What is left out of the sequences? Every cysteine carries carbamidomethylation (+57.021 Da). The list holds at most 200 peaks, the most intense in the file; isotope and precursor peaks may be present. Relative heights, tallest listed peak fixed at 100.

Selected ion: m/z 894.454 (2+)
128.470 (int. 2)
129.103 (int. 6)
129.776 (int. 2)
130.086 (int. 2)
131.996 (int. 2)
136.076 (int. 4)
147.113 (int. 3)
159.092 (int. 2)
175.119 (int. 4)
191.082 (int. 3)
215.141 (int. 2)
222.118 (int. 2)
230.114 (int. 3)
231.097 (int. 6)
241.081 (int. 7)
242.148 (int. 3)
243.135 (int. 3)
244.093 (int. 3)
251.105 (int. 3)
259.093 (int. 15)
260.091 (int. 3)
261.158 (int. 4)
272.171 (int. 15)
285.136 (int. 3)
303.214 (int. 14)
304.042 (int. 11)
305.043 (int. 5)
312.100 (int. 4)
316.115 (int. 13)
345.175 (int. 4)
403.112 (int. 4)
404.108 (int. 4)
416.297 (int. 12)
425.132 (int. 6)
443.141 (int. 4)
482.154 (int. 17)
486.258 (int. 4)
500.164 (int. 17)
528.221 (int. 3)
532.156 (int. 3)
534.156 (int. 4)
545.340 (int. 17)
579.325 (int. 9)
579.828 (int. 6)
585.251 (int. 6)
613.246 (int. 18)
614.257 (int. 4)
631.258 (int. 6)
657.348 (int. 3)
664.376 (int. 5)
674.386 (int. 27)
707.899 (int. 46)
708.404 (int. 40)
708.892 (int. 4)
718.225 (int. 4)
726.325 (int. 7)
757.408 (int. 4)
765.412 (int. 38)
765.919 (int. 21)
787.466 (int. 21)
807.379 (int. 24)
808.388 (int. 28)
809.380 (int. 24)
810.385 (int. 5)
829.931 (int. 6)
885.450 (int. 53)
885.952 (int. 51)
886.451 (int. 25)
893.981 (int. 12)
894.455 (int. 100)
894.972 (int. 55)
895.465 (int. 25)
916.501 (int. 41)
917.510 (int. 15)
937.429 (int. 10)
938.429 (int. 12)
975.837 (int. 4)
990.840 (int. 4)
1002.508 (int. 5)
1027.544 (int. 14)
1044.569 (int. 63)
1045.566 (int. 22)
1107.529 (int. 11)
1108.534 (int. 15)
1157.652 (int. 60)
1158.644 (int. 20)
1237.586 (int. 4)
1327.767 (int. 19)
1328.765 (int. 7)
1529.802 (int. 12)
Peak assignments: 147.11 -> y1, 303.21 -> y2, 416.30 -> y3, 545.34 -> y4, 674.39 -> y5, 787.47 -> y6, 916.50 -> y7, 1044.57 -> y8, 1157.65 -> y9, 579.33 -> y9²⁺, 1327.77 -> y11, 664.38 -> y11²⁺, 707.90 -> y12²⁺, 1529.80 -> y13, 765.41 -> y13²⁺, 829.93 -> y14²⁺, 259.09 -> b2, 631.26 -> b6, 129.10 -> y1-H2O, 130.09 -> y1-NH3, 1027.54 -> y8-NH3, 241.08 -> b2-H2O, 443.14 -> b4-H2O, 500.16 -> b5-H2O, 613.25 -> b6-H2O, 726.33 -> b7-H2O, 231.10 -> a2, 885.45 -> p-H2O²⁺, 894.46 -> p²⁺, 215.14 -> internal EL-CO, 242.15 -> internal LQ, 243.14 -> internal EL, 579.83 -> y9²⁺+i, 708.40 -> y12²⁺+i, 765.92 -> y13²⁺+i, 885.95 -> p-H2O²⁺+i, 886.45 -> p-H2O²⁺+2i, 917.51 -> y7+i, 1045.57 -> y8+i, 1328.77 -> y11+i
Possible peptides:
1) EEN(deam)SGLLQELEELRK (prob. 99%)
Mods: deamidation on N3
Molecular formula: C75H126N20O30
Calculated mass: 1786.8949 Da
Bonds covered: 13 of 14
Source protein: CAP-Gly domain-containing linker protein 1 (CLIP1, P30622)
Location: 1063-1077
Organism: Homo sapiens
Precursor neutral mass: 1786.893 Da
Order not fixed by the main ion series: G5-L6

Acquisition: The sample is from Homo sapiens. Sample conditions: run type: fraction series; strain: MHCC97H; material: cells; health: hepatocellular carcinoma; method: Q Exactive, data-dependent LC-MS/MS; fraction: fraction 22. Fragmentation: HCD.